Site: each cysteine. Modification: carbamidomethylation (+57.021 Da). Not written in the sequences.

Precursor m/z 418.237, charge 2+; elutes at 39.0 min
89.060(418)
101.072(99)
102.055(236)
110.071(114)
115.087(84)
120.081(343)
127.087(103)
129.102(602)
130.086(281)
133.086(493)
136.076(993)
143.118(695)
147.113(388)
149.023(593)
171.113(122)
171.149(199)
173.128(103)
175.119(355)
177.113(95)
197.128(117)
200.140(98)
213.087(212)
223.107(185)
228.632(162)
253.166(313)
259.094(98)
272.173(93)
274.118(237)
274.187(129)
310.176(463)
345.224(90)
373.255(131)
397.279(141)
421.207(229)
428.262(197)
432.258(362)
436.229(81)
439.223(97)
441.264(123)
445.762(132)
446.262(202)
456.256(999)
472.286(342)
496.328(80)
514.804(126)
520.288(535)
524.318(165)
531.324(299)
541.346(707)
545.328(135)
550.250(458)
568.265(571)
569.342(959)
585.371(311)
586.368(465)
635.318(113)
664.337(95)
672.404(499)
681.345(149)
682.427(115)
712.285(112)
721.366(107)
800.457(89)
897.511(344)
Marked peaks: 175.119 y1+ | 272.173 y2+ | 472.286 y4+ | 585.371 y5+ | 672.404 y6+ | 223.107 a2+ | 136.076 immonium Y
Leading candidate: YSISIPR
Confidence in the match: 0.95
Modifications: none
Share of listed intensity explained: 15%
Bonds covered: 5 of 6
Protein's organism: Candida albicans
Residues whose order the peaks leave open: S4-I5

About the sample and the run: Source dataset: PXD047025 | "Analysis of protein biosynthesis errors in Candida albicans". Biological source: Candida albicans. Glass-bead lysis, then 12% SDS-PAGE with 8 gel fractions per lane and in-gel tryptic digestion. C18 nanoLC with a 92 min gradient on a Q Exactive, DDA top-10 HCD. Reinjections used exclusion lists of the most abundant peptides. The sample: strain: T0; genotype: wild type; material: cells; medium: YPD; time: exponential phase (OD 1.0-1.5). Proteolysis: trypsin. Instrument for these spectra: Q Exactive.